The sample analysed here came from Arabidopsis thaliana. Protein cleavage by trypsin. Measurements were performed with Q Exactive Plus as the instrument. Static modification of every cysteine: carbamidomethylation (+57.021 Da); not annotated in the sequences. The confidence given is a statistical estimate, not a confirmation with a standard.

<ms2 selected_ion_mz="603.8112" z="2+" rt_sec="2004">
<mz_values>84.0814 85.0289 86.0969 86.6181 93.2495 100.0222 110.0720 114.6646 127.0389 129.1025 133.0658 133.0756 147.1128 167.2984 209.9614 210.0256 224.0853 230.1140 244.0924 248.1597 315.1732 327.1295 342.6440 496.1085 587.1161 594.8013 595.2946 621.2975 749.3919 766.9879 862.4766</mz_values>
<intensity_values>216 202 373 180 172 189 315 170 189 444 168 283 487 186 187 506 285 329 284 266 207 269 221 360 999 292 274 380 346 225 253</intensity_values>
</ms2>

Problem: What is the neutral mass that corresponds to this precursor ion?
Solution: Neutral mass = 2 × (m/z − 1.00728) = 1205.608 Da.

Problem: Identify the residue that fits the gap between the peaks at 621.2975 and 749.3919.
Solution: Peak-to-peak difference 128.0944; matches lysine (K), residue mass 128.0950.

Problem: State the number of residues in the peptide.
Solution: It has 11 residues.

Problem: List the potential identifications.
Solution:
#1 GGETIKNMQTK | almost certain, 99%

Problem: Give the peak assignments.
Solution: 84.0814 (Imm-K-NH3) | 86.0969 (Imm-L/I) | 129.1025 (y1-H2O) | 147.1128 (y1) | 244.0924 (b3) | 248.1597 (y2) | 327.1295 (b4-H2O) | 594.8013 (p-H2O^2) | 595.2946 (p-NH3^2) | 621.2975 (y5) | 749.3919 (y6) | 862.4766 (y7)

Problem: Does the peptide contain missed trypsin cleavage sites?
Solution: Missed cleavages: 1; C-terminal to K6.

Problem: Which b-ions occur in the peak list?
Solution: b3.

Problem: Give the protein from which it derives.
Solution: (thale cress) hypothetical protein (AT9943_LOCUS2835, A0A7G2DXR5), residues 331 to 341 (shared; other genes: 5).